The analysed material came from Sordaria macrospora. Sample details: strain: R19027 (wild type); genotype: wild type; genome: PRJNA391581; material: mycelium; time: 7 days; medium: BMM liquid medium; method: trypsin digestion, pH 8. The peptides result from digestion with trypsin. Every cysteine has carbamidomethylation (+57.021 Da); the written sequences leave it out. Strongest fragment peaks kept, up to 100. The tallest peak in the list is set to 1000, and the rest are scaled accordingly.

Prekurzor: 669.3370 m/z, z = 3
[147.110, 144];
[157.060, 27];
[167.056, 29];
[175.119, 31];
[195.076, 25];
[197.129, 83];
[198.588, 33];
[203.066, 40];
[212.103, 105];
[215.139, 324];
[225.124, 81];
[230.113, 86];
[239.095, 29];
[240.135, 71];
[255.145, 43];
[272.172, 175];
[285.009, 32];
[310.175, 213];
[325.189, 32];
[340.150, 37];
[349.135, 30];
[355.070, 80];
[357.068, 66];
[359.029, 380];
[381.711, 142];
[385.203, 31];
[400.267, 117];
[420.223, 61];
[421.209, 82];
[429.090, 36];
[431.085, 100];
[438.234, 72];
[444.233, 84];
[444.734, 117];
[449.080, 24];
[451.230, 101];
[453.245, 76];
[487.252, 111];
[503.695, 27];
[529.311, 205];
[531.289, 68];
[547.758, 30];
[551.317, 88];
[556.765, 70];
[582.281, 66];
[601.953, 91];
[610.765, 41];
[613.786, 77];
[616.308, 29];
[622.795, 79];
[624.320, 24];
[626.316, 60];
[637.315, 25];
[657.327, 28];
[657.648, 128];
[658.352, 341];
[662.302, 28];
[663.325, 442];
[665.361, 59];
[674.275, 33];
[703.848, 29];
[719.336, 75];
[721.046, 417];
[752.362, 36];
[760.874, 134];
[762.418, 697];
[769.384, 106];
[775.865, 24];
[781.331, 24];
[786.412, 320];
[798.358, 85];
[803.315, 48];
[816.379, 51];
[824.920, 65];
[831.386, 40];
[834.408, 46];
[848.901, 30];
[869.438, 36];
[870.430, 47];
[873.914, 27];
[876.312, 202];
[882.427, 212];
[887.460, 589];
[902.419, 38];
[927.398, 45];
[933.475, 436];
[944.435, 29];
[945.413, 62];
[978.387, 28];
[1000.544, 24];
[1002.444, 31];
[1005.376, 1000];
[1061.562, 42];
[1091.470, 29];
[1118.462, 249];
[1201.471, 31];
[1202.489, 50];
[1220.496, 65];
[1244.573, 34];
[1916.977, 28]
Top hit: ELDKNSEEKGNPNLQYK
ID confidence: 90%
PTMs: none; Intensity explained: 40%; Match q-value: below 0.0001; Measured neutral mass: 2004.989 Da
Peak labels:
147.110 y1
215.139 a2
225.124 b2-H2O
310.175 y2
340.150 b3-H2O
381.711 y6 2+
420.223 y3-H2O
421.209 y3-NH3
438.234 y3
453.245 internal PNLQ
531.289 y9 2+
551.317 y4
556.765 b10-H2O 2+
582.281 b5-H2O
613.786 b11-H2O 2+
616.308 internal PNLQY
622.795 b11 2+
626.316 y16 3+
662.302 b12-H2O 2+
663.325 precursor-H2O 3+
665.361 y5
703.848 y12 2+
719.336 b13-H2O 2+
752.362 y13-NH3 2+
760.874 y13 2+
762.418 y6
775.865 b14-H2O 2+
798.358 b7-H2O
816.379 b7
824.920 y14 2+
848.901 b15 2+
873.914 y15-NH3 2+
882.427 y15 2+
927.398 b8-H2O
933.475 y8
945.413 b8
1061.562 y9
1244.573 b11
Probably co-isolated: SDADRDTDEITQEEKPR (3+, m/z 668.97): y1 175.119, b2 203.066, y2 272.172, y3 400.267, y4 529.311, y5 658.352, y6 786.412, y7 887.460, y8 1000.544, b9 1005.376, b10 1118.462